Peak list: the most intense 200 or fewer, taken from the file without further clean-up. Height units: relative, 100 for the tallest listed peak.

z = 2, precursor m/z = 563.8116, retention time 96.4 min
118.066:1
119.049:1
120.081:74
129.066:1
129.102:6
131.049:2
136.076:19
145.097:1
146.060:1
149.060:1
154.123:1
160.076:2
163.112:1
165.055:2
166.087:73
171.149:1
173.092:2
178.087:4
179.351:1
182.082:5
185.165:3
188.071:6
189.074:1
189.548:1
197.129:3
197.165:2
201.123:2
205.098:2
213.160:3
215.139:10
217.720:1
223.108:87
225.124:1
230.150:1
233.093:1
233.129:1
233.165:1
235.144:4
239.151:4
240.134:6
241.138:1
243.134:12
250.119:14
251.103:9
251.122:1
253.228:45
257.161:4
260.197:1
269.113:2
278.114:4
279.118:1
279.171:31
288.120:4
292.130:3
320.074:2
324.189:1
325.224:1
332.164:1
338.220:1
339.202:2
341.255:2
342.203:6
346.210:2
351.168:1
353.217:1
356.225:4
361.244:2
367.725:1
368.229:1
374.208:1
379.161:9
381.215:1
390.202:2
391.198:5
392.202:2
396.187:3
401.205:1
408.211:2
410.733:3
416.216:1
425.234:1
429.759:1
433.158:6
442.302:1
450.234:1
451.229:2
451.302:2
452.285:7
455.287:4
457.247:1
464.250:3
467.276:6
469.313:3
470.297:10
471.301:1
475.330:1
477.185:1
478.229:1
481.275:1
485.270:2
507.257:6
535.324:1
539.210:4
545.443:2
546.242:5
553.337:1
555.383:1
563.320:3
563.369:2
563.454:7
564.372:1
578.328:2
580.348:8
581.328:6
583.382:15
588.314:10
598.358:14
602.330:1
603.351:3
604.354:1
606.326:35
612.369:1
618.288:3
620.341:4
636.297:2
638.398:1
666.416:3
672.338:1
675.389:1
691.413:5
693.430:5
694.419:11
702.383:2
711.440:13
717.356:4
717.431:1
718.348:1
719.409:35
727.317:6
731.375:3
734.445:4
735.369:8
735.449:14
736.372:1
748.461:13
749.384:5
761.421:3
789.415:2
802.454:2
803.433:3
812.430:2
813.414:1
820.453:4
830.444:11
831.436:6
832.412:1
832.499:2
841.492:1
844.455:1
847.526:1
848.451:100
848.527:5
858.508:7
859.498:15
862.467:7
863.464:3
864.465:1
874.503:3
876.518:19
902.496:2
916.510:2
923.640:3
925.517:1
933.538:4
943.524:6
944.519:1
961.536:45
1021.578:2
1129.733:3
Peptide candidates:
1) SYQKVIELF 0.99
Modified residues: none | Theoretical neutral mass: 1125.6070 Da | Matched intensity: 62% | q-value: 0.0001 | Organism: Homo sapiens | Neutral mass: 1125.609 Da | Order taken from the database: S1-Y2
Peak labels:
166.087	y1
279.171	y2
408.211	y3
748.461	y6
876.518	y7
251.103	b2
379.161	b3
507.257	b4
606.326	b5
719.409	b6
848.451	b7
961.536	b8
481.275	b8 2+
390.202	y3-H2O
858.508	y7-H2O
859.498	y7-NH3
429.759	y7-H2O 2+
1021.578	y8-H2O
233.093	b2-H2O
588.314	b5-H2O
702.383	b6-NH3
830.444	b7-H2O
416.216	b7-NH3 2+
943.524	b8-H2O
223.108	a2
351.168	a3
578.328	a5
691.413	a6
820.453	a7
933.538	a8
185.165	VI-CO internal
213.160	VI internal
215.139	IE-CO internal
225.124	IE-H2O internal
243.134	IE internal
257.161	QK internal
292.130	YQ internal
341.255	KVI internal
342.203	VIE internal
455.287	VIEL internal
469.313	QKVI internal
470.297	KVIE internal
120.081	Imm-F
136.076	Imm-Y
471.301	KVIE internal isotope
944.519	b8-H2O isotope
Looks chimeric with: NYIPYLTKL (2+, m/z 562.82): y2 260.197, b2 278.114, y3 361.244, b3 391.198, y6 734.445, y7 847.526

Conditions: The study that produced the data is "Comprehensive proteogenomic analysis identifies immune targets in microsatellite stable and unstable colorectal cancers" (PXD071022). The sample is from Homo sapiens. Conditions of this sample: material: primary tumor tissue (colon); clinical group: colorectal adenocarcinoma; extract: HLA class I peptides (W6/32 immunoprecipitation). No protease was used to prepare these peptides. Spectrometer: Orbitrap Ascend.